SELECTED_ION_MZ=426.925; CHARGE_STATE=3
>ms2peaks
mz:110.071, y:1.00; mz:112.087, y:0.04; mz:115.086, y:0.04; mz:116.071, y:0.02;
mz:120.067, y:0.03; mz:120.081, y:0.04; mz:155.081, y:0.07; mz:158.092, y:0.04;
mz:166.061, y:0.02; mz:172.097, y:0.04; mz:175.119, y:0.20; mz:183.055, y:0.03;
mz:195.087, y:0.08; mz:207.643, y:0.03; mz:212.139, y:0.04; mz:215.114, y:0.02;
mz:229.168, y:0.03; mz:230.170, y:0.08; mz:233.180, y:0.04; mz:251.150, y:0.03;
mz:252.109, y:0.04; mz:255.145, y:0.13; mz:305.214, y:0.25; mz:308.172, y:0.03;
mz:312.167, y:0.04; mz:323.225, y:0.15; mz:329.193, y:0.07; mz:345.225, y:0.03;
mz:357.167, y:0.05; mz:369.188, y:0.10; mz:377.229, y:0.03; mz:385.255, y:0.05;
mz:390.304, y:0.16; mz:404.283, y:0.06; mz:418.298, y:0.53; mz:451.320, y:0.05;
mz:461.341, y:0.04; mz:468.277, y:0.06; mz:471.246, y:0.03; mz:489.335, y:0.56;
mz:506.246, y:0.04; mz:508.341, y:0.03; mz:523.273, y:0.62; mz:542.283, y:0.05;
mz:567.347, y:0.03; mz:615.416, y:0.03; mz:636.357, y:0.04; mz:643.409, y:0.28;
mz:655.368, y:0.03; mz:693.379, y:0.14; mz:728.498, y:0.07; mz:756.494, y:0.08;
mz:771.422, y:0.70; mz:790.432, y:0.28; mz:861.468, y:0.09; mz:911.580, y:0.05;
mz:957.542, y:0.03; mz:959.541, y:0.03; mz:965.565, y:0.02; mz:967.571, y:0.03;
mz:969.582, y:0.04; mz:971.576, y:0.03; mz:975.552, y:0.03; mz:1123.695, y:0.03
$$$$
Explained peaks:
175.119,y1
329.193,y3
523.273,y5
636.357,y6
693.379,y7
790.432,y8
861.468,y9
418.298,b1
489.335,b2
643.409,b4
756.494,b5
158.092,y1-NH3
255.145,y2-NH3
312.167,y3-NH3
369.188,y4-NH3
506.246,y5-NH3
390.304,a1
461.341,a2
615.416,a4
728.498,a5
155.081,internal PG
195.087,internal HG
251.150,internal LH
252.109,internal HGG
308.172,internal GLH
110.071,Imm-H
112.087,Imm-R-NH3
305.214,whole tag
Proposed sequence: [+304.2071]-LAPGLHGGPR (99%)
Modifications: a TMTpro tag on the N-terminus; Matched intensity: 71%; Bond coverage: 7 of 9; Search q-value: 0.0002; Organism: Mus musculus; Precursor neutral mass: 1277.753 Da

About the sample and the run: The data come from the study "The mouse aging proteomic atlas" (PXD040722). Organism of origin: Mus musculus. Sample details: strain: C57BL/6J; genotype: wild type; mixed in run: ages 6, 15, 24 and 30 months. Enzyme used for proteolysis: trypsin. The peptides were measured on Orbitrap Fusion Lumos.